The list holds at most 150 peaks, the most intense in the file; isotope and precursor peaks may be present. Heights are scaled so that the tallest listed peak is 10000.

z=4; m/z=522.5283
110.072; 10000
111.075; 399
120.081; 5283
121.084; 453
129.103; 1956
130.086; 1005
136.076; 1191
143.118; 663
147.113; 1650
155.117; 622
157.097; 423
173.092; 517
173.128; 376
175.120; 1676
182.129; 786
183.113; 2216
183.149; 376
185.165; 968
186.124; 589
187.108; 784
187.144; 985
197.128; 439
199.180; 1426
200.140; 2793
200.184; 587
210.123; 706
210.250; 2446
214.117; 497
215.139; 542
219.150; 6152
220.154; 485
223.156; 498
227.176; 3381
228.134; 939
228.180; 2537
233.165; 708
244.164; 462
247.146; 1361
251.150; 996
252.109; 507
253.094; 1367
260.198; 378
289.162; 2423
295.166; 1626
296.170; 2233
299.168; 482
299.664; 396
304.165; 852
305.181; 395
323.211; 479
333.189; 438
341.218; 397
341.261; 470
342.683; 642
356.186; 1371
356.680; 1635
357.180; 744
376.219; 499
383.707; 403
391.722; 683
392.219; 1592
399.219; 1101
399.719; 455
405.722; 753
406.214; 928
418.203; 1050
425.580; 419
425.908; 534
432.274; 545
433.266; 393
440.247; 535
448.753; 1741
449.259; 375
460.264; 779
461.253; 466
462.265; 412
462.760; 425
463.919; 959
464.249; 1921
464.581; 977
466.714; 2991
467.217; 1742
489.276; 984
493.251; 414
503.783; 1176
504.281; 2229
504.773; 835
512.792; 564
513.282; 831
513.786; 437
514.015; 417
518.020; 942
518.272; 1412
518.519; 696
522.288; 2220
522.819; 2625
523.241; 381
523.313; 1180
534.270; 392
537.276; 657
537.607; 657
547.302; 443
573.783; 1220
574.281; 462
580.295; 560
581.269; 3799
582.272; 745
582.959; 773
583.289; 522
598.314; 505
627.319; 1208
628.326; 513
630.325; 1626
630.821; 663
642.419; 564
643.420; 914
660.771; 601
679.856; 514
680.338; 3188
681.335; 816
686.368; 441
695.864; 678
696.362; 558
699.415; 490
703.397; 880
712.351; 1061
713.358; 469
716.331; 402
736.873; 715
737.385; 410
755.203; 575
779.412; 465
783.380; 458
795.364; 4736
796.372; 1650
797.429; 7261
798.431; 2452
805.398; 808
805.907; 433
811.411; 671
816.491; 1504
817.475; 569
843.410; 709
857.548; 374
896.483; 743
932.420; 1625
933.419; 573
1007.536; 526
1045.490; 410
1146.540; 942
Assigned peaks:
m/z 175.120: y1
m/z 289.162: y2
m/z 418.203: y3
m/z 581.269: y4
m/z 680.338: y5
m/z 795.364: y6
m/z 932.420: y7
m/z 466.714: y7 2+
m/z 1045.490: y8
m/z 1146.540: y9
m/z 573.783: y9 2+
m/z 630.325: y10 2+
m/z 679.856: y11 2+
m/z 736.873: y12 2+
m/z 805.398: y13 2+
m/z 537.276: y13 3+
m/z 582.959: y14 3+
m/z 228.134: b2
m/z 341.218: b3
m/z 210.123: b2-H2O
m/z 323.211: b3-H2O
m/z 460.264: b4-H2O
m/z 461.253: b4-NH3
m/z 598.314: b5-NH3
m/z 299.168: b5-H2O 2+
m/z 299.664: b5-NH3 2+
m/z 712.351: b6-NH3
m/z 356.186: b6-H2O 2+
m/z 356.680: b6-NH3 2+
m/z 811.411: b7-NH3
m/z 405.722: b7-H2O 2+
m/z 406.214: b7-NH3 2+
m/z 462.265: b8-H2O 2+
m/z 462.760: b8-NH3 2+
m/z 512.792: b9-H2O 2+
m/z 513.282: b9-NH3 2+
m/z 695.864: b12-NH3 2+
m/z 200.140: a2
m/z 518.020: precursor-H2O 4+
m/z 518.272: precursor-NH3 4+
m/z 696.362: precursor 3+
m/z 186.124: internal NV-CO
m/z 187.144: internal IT-CO
m/z 197.128: internal IT-H2O
m/z 214.117: internal NV
m/z 215.139: internal IT
m/z 223.156: internal LH-CO
m/z 251.150: internal LH
m/z 252.109: internal HN
m/z 253.094: internal HD
m/z 110.072: imm. H
m/z 136.076: imm. Y
m/z 111.075: imm. H isotope
m/z 357.180: b6-NH3 2+ isotope
m/z 467.217: y7 2+ isotope
m/z 513.786: b9-NH3 2+ isotope
m/z 518.519: precursor-NH3 4+ isotope
m/z 537.607: y13 3+ isotope
m/z 574.281: y9 2+ isotope
m/z 582.272: y4 isotope
m/z 583.289: y14 3+ isotope
m/z 630.821: y10 2+ isotope
m/z 713.358: b6-NH3 isotope
m/z 796.372: y6 isotope
m/z 805.907: y13 2+ isotope
m/z 933.419: y7 isotope
Potential peptides:
  QVLHHNVITLHDVYENR (high)
Modifications: none
Molecular formula: C92H143N29O27
Precursor mass error: +6.4 ppm
Intensity explained: 45%
Cleavages seen: 15 of 16
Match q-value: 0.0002
From protein: Death-associated protein kinase 2 (DAPK2, Q9UIK4)
Order not fixed by the main ion series: Q1-V2

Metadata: Sample: Homo sapiens. Peptides were generated by digestion with trypsin. Spectra were acquired by HCD fragmentation; the instrument was LTQ Orbitrap.